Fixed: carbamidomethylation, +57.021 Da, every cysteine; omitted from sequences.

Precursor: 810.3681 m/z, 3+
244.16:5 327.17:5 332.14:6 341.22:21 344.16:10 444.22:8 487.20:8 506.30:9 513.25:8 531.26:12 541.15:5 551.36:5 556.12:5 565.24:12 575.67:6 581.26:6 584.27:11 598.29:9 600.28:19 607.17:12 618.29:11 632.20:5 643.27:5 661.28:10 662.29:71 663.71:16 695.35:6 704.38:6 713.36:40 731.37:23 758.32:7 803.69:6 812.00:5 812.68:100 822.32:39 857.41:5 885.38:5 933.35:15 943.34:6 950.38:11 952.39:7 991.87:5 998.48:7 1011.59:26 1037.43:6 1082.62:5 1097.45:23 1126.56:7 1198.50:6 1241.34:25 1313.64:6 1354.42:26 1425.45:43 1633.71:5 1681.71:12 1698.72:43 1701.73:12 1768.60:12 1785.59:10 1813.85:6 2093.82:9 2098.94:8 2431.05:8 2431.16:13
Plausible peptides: {"CAVISSIPAGTSSTFQCPGM(ox)EGR": "secure"}
Modified residues: oxidation on M20 | Precursor error: +0.1 ppm | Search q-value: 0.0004 | Neutral mass: 2428.082 Da
Assignments: 327.17: internal-PAGT, 344.16: y3-NH3, 444.22: b4, 513.25: b5-H2O, 531.26: b5, 565.24: y5, 598.29: y6-CH4SO, 600.28: b6-H2O, 618.29: b6, 643.27: y11^2+, 662.29: y6, 713.36: b7-H2O, 731.37: b7, 758.32: y7-CH4SO, 822.32: y7, 933.35: y8-NH3, 950.38: y8, 1097.45: y9, 1126.56: b12-H2O, 1198.50: y10, 1698.72: y16, 2098.94: y20

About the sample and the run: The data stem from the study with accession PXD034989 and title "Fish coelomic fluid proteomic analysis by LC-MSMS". Cleavage enzyme: trypsin. Which instrument? timsTOF Pro.